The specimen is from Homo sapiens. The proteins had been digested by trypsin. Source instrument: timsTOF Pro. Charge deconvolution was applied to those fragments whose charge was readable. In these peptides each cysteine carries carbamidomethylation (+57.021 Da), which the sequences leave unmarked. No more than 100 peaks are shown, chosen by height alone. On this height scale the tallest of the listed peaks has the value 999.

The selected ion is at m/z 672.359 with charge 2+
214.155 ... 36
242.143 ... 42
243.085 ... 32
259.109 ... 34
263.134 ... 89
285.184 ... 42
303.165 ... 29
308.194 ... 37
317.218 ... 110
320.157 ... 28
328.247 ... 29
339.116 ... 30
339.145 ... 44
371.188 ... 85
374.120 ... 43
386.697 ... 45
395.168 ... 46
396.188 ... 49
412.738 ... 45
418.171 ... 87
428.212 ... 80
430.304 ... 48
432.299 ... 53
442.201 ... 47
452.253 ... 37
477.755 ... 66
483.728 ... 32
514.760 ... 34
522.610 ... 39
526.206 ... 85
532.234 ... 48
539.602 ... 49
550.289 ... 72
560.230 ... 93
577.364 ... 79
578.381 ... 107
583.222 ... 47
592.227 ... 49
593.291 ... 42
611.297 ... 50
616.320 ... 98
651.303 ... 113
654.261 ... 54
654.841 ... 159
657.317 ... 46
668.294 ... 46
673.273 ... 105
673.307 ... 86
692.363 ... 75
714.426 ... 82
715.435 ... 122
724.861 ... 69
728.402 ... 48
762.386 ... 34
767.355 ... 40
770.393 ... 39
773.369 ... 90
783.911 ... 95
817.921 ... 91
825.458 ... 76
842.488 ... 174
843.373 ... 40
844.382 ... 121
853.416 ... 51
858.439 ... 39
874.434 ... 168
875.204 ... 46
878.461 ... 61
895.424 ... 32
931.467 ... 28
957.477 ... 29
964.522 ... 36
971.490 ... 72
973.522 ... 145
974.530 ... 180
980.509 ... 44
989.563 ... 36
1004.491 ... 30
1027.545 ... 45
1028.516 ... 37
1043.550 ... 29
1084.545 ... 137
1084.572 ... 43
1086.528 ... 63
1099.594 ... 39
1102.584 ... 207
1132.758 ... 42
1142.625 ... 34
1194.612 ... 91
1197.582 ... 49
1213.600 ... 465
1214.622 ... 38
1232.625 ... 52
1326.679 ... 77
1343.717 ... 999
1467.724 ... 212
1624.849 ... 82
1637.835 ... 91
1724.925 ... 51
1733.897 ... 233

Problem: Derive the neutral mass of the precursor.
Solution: It is 1342.703 Da, since (m/z − 1.00728) × 2 gives that value.

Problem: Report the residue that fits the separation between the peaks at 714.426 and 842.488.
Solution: It works out to 128.062, which fits glutamine (Q) (residue mass 128.059).

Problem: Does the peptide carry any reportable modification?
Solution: No modifications to list.

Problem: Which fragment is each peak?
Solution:
1343.717	precursor
1213.600	y10-NH3
1102.584	y9
842.488	y7
973.522	y8
1084.545	b9
317.218	y3
526.206	internal EMQH
371.188	b3
714.426	y6
577.364	y5
825.458	y7-NH3
430.304	y4
1084.572	y9-H2O
767.355	b6
214.155	a2

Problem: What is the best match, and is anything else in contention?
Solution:
1. IQEMQHFLGLK: 99%

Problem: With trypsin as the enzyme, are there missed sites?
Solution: The peptide contains none.